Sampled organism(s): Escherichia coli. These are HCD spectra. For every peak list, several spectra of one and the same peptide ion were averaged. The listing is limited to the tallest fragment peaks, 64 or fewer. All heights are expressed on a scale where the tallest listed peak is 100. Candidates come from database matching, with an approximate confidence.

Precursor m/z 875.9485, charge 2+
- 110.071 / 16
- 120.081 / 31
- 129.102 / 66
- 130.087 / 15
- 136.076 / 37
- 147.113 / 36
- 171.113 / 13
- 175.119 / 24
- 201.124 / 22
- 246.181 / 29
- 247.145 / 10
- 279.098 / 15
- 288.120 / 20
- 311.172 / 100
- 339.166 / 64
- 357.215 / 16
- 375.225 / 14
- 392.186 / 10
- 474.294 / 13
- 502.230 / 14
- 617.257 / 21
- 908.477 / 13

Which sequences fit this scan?
Q[Gln->pyro-Glu]AGVYDLLSEAFVEVK - 99%

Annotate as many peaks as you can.
311.172 → a4
129.102 → y1-H2O
339.166 → b4
136.076 → imm(Y)
147.113 → y1
120.081 → imm(F)
246.181 → y2
201.124 → LS internal
617.257 → b6
288.120 → SEA internal
357.215 → y3-H2O
279.098 → YD internal
130.087 → y1-NH3
502.230 → b5
375.225 → y3
474.294 → y4
908.477 → y8
392.186 → YDL internal
247.145 → FV internal